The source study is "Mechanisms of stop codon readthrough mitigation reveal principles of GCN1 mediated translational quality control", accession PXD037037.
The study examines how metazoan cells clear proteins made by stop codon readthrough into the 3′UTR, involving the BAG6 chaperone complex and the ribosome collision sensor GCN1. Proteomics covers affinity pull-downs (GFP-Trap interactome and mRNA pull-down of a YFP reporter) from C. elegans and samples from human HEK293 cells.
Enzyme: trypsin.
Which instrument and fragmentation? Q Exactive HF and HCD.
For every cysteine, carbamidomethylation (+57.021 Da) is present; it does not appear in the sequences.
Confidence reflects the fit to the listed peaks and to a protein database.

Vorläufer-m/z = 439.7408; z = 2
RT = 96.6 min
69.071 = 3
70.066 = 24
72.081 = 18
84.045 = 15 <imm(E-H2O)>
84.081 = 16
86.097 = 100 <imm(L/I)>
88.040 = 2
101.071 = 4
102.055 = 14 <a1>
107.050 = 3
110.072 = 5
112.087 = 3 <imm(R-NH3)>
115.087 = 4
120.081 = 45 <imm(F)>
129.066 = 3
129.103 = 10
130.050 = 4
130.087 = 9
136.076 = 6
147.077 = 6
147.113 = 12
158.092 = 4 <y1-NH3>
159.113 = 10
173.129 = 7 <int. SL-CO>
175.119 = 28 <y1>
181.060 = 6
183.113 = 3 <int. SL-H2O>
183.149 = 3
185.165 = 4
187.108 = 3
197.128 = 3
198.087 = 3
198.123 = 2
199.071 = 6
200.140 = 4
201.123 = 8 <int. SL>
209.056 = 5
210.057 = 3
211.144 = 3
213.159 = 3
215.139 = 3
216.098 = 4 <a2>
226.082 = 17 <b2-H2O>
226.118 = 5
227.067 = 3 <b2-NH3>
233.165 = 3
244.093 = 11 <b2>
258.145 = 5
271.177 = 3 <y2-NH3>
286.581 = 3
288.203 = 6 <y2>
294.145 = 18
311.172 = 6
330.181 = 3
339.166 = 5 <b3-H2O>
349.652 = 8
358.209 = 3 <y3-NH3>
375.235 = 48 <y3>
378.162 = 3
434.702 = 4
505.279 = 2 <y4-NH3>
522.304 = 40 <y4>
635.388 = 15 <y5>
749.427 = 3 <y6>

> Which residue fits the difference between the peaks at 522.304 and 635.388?
The gap amounts to 113.084; the matching residue is leucine or isoleucine (L/I) at residue mass 113.084.

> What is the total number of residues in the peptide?
It contains 7 residues.

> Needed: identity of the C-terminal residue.
That is arginine (R).

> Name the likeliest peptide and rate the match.
* ENLFSLR, 0.99

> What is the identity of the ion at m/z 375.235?
The peak at m/z 375.235 is y3: the last 3 residues (SLR), charge 1+.